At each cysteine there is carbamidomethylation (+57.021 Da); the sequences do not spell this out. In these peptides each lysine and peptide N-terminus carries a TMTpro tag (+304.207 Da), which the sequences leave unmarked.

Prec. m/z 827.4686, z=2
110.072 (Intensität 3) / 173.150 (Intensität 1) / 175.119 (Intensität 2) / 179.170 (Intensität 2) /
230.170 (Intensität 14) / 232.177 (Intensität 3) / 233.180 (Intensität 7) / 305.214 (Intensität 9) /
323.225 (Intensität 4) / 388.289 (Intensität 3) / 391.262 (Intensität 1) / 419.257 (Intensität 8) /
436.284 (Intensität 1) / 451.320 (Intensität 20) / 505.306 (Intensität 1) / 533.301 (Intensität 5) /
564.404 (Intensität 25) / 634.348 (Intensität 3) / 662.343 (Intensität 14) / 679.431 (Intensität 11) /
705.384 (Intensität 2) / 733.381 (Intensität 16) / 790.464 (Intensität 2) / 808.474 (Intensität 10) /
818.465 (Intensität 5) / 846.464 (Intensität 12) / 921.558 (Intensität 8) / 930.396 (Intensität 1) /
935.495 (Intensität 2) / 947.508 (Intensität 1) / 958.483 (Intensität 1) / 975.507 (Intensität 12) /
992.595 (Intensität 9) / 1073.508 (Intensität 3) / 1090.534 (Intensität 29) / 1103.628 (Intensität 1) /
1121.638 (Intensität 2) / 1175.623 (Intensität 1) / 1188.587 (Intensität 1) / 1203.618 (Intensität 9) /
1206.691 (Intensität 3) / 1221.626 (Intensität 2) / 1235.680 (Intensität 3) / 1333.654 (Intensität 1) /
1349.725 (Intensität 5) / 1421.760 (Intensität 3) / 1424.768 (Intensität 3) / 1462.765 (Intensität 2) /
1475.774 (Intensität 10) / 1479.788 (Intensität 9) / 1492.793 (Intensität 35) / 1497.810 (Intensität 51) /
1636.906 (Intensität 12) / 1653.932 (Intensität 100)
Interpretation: NNEALEDLK
Confidence: confident
Modified residues: only the fixed ones
Formula: C59[13C]14H122N14[15N]4O24
Theoretical neutral mass: 1652.9230 Da
Precursor error: -0.2 ppm
Backbone bonds with an ion: 8 of 8
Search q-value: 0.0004
Source protein: Endoplasmic reticulum junction formation protein lunapark (LNPK, A0A9F5MR78)
Observed mass: 1652.923 Da
Stretches of unproven order: none
Annotation:
| m/z | ion |
|---|---|
| 451.320 | y1 |
| 564.404 | y2 |
| 679.431 | y3 |
| 808.474 | y4 |
| 921.558 | y5 |
| 992.595 | y6 |
| 1121.638 | y7 |
| 1235.680 | y8 |
| 419.257 | b1 |
| 533.301 | b2 |
| 662.343 | b3 |
| 733.381 | b4 |
| 846.464 | b5 |
| 975.507 | b6 |
| 1090.534 | b7 |
| 1203.618 | b8 |
| 790.464 | y4-H2O |
| 1103.628 | y7-H2O |
| 958.483 | b6-NH3 |
| 1073.508 | b7-NH3 |
| 391.262 | a1 |
| 505.306 | a2 |
| 634.348 | a3 |
| 705.384 | a4 |
| 947.508 | a6 |
| 1175.623 | a8 |
| 818.465 | precursor-H2O(2+) |
| 1653.932 | precursor |
| 305.214 | intact tag |

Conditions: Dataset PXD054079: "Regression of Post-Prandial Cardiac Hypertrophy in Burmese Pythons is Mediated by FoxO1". The biological material was derived from Python bivittatus. The proteins were cleaved with trypsin. Instrument for these spectra: Q Exactive HF-X. The peak lists were processed by MaxQuant, which moves fragments of known charge to their 1+ m/z.